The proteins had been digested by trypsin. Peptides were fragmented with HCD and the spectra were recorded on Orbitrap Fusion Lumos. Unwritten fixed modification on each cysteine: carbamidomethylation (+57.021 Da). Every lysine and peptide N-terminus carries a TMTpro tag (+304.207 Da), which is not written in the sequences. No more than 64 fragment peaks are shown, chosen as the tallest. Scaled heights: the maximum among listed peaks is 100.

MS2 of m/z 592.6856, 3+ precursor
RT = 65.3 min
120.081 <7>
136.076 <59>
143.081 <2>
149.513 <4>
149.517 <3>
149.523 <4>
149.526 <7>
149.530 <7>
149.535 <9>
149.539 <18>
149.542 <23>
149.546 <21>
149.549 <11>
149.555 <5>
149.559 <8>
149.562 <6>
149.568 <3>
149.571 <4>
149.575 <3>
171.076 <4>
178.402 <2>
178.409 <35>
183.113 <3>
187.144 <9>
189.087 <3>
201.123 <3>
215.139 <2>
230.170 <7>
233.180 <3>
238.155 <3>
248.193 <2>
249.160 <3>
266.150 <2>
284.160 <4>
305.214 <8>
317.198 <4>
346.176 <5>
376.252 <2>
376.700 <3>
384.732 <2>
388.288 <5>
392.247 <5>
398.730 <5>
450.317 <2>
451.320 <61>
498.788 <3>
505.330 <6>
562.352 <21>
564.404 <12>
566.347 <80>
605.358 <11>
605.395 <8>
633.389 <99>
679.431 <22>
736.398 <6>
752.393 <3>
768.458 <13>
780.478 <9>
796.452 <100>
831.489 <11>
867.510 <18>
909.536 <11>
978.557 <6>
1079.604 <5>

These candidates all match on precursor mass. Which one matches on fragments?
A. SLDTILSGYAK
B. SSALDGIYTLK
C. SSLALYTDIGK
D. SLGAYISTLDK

Which one? D, SLGAYISTLDK.

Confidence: almost certain, 99%
Fragment annotation:
- 136.08: imm. Y
- 171.08: int ST-H2O
- 183.11: int IS-H2O
- 187.14: int TL-CO
- 189.09: int ST
- 201.12: int IS
- 215.14: int TL
- 305.21: cleaved tag
- 392.25: b1
- 451.32: y1
- 505.33: b2
- 562.35: b3
- 566.35: y2
- 605.40: a4
- 633.39: b4
- 679.43: y3
- 768.46: a5
- 780.48: y4
- 796.45: b5
- 867.51: y5
- 909.54: b6
- 978.56: b7-H2O
- 1079.60: b8-H2O